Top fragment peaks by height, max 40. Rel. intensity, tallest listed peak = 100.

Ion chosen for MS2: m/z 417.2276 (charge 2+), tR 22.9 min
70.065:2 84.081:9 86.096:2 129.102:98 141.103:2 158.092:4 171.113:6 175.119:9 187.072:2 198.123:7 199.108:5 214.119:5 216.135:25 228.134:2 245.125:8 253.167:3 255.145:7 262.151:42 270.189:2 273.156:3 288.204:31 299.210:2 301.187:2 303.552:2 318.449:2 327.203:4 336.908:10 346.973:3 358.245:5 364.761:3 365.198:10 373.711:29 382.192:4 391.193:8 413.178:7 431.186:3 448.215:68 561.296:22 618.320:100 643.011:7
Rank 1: SKGLGESR, probability 0.99
Mods: none
Chemical formula: C33H60N12O13
Monoisotopic mass: 832.4403 Da
Explained intensity: 66%
Bond coverage: 7 of 7
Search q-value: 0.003
From protein: Myelin protein P0 (Mpz, P27573)
Species: Mus musculus
Measured neutral mass: 832.441 Da
Ion assignments: 84.08 (imm K-17), 86.10 (imm L/I), 158.09 (y1-17), 171.11 (internal GL), 175.12 (y1), 187.07 (internal GE), 198.12 (b2-18), 199.11 (b2-17), 216.14 (b2), 228.13 (internal GLG), 245.13 (y2-17), 255.15 (b3-18), 262.15 (y2), 273.16 (b3), 299.21 (internal KGL), 365.20 (y7-17^2), 373.71 (y7^2), 391.19 (y3), 431.19 (y4-17), 448.22 (y4), 561.30 (y5), 618.32 (y6)

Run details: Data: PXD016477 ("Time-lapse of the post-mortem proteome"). Organism(s): Mus musculus. Dentaries cleaned, crushed, HCl-demineralised; pellet resuspended in ammonium bicarbonate/DTT/urea, trypsin digested; nano-LC C18 120 min gradient on Q Exactive, DDA top-10, label-free spectral counting. The enzyme used for digestion was trypsin. MS used: Q Exactive.